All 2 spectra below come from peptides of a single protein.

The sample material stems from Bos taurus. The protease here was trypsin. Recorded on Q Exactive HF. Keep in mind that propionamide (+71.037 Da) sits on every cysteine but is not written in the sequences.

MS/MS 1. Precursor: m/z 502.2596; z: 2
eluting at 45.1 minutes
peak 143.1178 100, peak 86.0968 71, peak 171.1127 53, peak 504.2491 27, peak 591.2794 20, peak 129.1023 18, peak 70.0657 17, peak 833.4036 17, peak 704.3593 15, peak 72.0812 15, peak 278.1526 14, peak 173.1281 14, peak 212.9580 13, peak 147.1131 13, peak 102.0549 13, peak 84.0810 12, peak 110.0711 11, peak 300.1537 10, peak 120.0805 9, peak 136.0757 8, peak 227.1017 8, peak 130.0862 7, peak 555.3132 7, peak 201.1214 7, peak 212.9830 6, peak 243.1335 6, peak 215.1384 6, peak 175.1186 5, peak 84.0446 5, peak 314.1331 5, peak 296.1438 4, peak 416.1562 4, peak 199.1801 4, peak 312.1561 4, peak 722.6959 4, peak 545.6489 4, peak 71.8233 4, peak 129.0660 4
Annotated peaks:
m/z 70.0657: imm. P
m/z 84.0446: imm. E-H2O
m/z 84.0810: imm. K-NH3
m/z 86.0968: imm. L/I
m/z 102.0549: imm. E
m/z 129.1023: y_1-H2O
m/z 130.0862: y_1-NH3
m/z 143.1178: a_2
m/z 147.1131: y_1
m/z 171.1127: b_2
m/z 173.1281: internal LS-CO
m/z 201.1214: internal LS
m/z 215.1384: internal LE-CO
m/z 227.1017: internal PE
m/z 243.1335: internal LE
m/z 278.1526: y_2
m/z 296.1438: y_5²⁺
m/z 300.1537: b_3
m/z 314.1331: internal SPE
m/z 504.2491: y_4
m/z 591.2794: y_5
m/z 704.3593: y_6
m/z 833.4036: y_7
Candidate: GLELSPEMK (prob. 99%)

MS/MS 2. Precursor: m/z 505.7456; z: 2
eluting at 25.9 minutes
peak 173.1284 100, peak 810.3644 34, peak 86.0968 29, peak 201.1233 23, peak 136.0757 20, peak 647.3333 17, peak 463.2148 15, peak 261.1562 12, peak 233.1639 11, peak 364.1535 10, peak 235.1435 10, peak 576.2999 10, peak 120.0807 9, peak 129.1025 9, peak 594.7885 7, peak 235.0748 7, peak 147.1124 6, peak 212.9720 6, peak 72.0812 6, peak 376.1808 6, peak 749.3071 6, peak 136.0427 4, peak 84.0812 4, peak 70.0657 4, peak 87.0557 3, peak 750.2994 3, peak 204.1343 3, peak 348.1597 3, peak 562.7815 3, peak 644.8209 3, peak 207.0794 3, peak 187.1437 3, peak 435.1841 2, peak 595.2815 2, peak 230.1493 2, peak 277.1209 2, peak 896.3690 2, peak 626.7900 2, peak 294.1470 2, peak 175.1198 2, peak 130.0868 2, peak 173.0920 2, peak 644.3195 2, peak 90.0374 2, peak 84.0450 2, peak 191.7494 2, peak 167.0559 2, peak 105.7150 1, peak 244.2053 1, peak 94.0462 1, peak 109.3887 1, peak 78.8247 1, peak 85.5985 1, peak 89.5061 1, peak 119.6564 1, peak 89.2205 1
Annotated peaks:
m/z 84.0812: imm. K-NH3
m/z 86.0968: imm. L/I
m/z 129.1025: y_1-H2O
m/z 130.0868: y_1-NH3
m/z 147.1124: y_1
m/z 173.1284: a_2
m/z 201.1233: b_2
m/z 204.1343: y_2
m/z 207.0794: internal M(diox)A-CO
m/z 235.0748: internal M(diox)A
m/z 261.1562: y_3
m/z 277.1209: internal IM(diox)
m/z 348.1597: internal IM(diox)A
m/z 364.1535: b_3
m/z 376.1808: y_4
m/z 435.1841: b_4
m/z 463.2148: y_5
m/z 576.2999: y_6
m/z 647.3333: y_7
m/z 810.3644: y_8
Candidate: SIM(diox)ALSDGGK (prob. 90%)

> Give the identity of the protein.
Calbindin (CALB1, P04467).

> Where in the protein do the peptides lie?
GLELSPEMK (51-59), SIMALSDGGK (237-246).

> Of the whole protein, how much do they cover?
Sequence coverage is 7% (19 of 261 residues).